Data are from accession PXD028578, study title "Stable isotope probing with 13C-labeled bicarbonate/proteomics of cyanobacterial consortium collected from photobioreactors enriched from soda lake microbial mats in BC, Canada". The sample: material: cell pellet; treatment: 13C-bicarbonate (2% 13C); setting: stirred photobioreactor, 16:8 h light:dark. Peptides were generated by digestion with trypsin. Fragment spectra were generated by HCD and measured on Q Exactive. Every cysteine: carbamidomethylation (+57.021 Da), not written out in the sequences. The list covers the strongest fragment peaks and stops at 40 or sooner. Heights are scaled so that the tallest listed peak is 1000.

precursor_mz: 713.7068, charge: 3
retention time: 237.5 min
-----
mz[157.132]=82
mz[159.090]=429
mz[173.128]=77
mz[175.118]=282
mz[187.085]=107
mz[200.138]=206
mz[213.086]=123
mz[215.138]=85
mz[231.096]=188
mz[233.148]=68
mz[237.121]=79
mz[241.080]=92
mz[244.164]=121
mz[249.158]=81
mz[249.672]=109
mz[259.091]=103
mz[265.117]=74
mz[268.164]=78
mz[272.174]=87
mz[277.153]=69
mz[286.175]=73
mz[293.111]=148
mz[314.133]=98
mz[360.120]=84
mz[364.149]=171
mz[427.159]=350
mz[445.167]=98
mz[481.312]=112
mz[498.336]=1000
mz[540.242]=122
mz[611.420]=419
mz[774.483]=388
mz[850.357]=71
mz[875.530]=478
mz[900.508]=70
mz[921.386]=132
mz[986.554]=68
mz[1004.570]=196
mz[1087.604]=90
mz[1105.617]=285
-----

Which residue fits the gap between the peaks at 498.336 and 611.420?
The residue mass of leucine or isoleucine (L/I) is 113.084, which matches the gap of 113.084.

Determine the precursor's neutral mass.
2138.099 Da = 3 × (m/z − 1.00728).

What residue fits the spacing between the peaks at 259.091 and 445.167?
Subtraction gives 186.076, which matches the residue mass of tryptophan (W) (186.079).

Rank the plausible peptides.
EEWLYEAITETYIPLLR
Confidence: confident, 99%

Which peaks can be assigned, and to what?
175.118: y1, 498.336: y4, 249.672: y4(2+), 611.420: y5, 774.483: y6, 875.530: y7, 1004.570: y8, 1105.617: y9, 259.091: b2, 445.167: b3, 850.357: b6, 921.386: b7, 481.312: y4-NH3, 986.554: y8-H2O, 1087.604: y9-H2O, 241.080: b2-H2O, 427.159: b3-H2O, 540.242: b4-H2O, 231.096: a2, 215.138: internal IT, 237.121: internal TY-CO, 249.158: internal LY-CO, 265.117: internal TY, 268.164: internal AIT-H2O, 277.153: internal LY, 286.175: internal AIT, 293.111: internal YE, 364.149: internal YEA, 159.090: imm W

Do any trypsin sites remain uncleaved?
None were missed.

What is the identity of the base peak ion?
The ion y4 gives the peak at m/z 498.336; it corresponds to the last 4 residues (PLLR), charge 1+.